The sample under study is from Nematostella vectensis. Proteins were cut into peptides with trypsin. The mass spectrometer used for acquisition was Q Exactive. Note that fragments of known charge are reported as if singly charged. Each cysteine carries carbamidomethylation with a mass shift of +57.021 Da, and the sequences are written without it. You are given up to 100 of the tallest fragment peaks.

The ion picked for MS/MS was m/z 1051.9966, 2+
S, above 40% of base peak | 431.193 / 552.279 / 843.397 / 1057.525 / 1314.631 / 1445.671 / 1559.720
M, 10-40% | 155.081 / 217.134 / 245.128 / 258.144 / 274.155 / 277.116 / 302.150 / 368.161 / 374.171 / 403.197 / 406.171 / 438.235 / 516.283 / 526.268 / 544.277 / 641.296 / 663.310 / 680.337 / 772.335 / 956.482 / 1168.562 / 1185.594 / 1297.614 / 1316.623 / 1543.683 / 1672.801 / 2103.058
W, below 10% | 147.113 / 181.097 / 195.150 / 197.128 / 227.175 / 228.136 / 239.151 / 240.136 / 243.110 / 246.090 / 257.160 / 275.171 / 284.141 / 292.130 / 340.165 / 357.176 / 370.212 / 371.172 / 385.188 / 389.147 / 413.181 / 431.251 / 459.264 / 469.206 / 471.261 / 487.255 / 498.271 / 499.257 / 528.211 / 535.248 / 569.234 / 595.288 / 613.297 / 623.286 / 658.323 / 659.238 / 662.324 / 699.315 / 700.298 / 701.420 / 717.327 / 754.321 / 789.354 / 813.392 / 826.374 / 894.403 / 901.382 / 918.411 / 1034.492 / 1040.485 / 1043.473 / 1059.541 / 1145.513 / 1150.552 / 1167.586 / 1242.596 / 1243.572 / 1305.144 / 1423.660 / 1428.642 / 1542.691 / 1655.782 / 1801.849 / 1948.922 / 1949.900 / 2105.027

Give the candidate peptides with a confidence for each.
GPFEINMEQTLYQNYQK
Reliability: confident, 99%

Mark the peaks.
147.113 y1; 155.081 b2; 217.134 int PF-CO; 228.136 int IN; 243.110 int QN; 245.128 int PF; 246.090 int NM; 257.160 y2-H2O; 258.144 y2-NH3; 274.155 a3; 275.171 y2; 277.116 int FE; 284.141 b3-H2O; 292.130 int YQ; 302.150 b3; 357.176 int EIN; 374.171 int PFE; 389.147 int MEQ; 403.197 a4; 406.171 int YQN; 413.181 b4-H2O; 431.193 b4; 438.235 y3; 487.255 int PFEI; 516.283 a5; 526.268 b5-H2O; 535.248 y4-NH3; 544.277 b5; 552.279 y4; 569.234 int YQNY; 641.296 b6-NH3; 658.323 b6; 663.310 y5-NH3; 680.337 y5; 772.335 b7-NH3; 789.354 b7; 826.374 y6-NH3; 843.397 y6; 901.382 b8-NH3; 918.411 b8; 956.482 y7; 1043.473 prec-NH3++; 1057.525 y8; 1167.586 y9-H2O; 1168.562 y9-NH3; 1185.594 y9; 1242.596 b11-H2O; 1243.572 b11-NH3; 1297.614 y10-NH3; 1314.631 y10; 1423.660 b12; 1428.642 y11-NH3; 1445.671 y11; 1542.691 y12-NH3; 1543.683 y12-NH3 isotope; 1559.720 y12; 1655.782 y13-NH3; 1672.801 y13; 1801.849 y14; 1948.922 y15

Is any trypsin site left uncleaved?
No missed sites.

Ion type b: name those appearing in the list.
b2, b3, b4, b5, b6, b7, b8 and b12.

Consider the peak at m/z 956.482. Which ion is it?
The peak at m/z 956.482 is the ion y7, which here means the last 7 residues (LYQNYQK), charge 1+.

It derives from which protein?
DNA replication licensing factor MCM2 (NEMVEDRAFT_v1g191344, A7SMI2), residues 283 to 299.